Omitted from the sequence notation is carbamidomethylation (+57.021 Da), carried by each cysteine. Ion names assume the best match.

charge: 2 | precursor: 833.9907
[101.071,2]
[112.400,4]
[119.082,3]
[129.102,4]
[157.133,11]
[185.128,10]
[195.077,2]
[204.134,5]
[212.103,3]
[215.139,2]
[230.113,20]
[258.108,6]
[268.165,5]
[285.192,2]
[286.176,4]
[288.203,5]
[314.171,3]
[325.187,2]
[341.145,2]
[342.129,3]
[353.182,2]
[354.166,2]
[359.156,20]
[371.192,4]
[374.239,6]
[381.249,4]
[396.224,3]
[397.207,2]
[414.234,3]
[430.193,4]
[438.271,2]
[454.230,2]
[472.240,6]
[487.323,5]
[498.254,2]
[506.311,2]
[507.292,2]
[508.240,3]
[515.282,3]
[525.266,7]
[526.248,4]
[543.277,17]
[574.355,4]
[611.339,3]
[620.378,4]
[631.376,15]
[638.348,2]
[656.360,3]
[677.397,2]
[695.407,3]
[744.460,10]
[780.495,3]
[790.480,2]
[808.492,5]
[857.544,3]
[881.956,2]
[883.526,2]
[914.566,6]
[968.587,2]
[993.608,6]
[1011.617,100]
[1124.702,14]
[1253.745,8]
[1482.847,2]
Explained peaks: 204.134 y2 +GK, 374.239 y4 +GL, 487.323 y5 +L, 574.355 y6 +S, 631.376 y7 +G, 744.460 y8 +L, 857.544 y9 +L, 914.566 y10 +G, 1011.617 y11 +P, 506.311 y11^2+, 1124.702 y12 +L, 1253.745 y13 +E, 1482.847 y15 +TQ, 185.128 b2 +AI, 286.176 b3 +T, 414.234 b4 +Q, 543.277 b5 +E, 656.360 b6 +L, 129.102 y1-H2O, 993.608 y11-H2O, 268.165 b3-H2O, 396.224 b4-H2O, 397.207 b4-NH3, 525.266 b5-H2O, 526.248 b5-NH3, 638.348 b6-H2O, 157.133 a2, 515.282 a5, 212.103 internal-TQ-H2O, 215.139 internal-IT, 230.113 internal-TQ, 258.108 internal-QE, 341.145 internal-TQE-H2O, 353.182 internal-QEL-H2O, 359.156 internal-TQE, 371.192 internal-QEL, 381.249 internal-LPGL, 438.271 internal-PGLLG, 472.240 internal-ITQE, 101.071 immonium Q
Best match: AITQELPGLLGSLGLGK
Reliability: 0.99
Mods: none; Bonds covered: 13 of 16; Protein: Sarcalumenin (SRL, Q86TD4); Residues: 434-450; Taxon: Homo sapiens; Neutral mass: 1665.967 Da; Residues whose order the peaks leave open: A1-I2, G14-L15, G16-K17

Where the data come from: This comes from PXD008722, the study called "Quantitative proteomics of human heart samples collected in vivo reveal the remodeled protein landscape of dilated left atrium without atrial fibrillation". Source organism: Homo sapiens. Sample conditions: material: right atrium biopsy; clinical group: mitral valve regurgitation; fraction: 6. The enzyme used for digestion was trypsin. Tandem mass spectra were obtained on Q Exactive by means of HCD fragmentation.